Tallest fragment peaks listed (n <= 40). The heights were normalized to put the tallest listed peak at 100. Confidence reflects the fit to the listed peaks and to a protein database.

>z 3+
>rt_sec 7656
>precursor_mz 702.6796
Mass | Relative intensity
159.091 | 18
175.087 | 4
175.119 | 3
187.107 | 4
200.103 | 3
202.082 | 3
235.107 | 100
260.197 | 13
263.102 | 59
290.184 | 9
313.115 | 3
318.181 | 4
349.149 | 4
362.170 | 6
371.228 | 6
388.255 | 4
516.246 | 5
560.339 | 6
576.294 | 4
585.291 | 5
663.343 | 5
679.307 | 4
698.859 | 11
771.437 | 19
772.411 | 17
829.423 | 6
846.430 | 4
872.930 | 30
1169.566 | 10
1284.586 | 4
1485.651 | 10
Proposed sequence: DFVSNFARPPEGNDTAQIK [99%]
PTMs: none
Theoretical neutral mass: 2105.0178 Da
Order not fixed by the main ion series: D1-F2, N5-F6, P9-E11, G12-D14, T15-A16, I18-K19
Peaks accounted for: internal VS = 187.107; internal AQ = 200.103; internal SN = 202.082; a2 = 235.107; y2 = 260.197; b2 = 263.102; internal SNF = 349.149; b3 = 362.170; y3-NH3 = 371.228; y3 = 388.255; y5 = 560.339; y11-H2O²⁺ = 576.294; y11²⁺ = 585.291; y12²⁺ = 663.343; y13²⁺ = 698.859; y15²⁺ = 829.423; y8 = 846.430; y16²⁺ = 872.930; y11 = 1169.566

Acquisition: The sample: organism: Trichodesmium; material: colonies of mixed morphology; setting: open ocean surface, subtropical Atlantic; extract: SDS protein extract, tryptic digest. Proteolytic enzyme: trypsin. Data acquired on Q Exactive HF.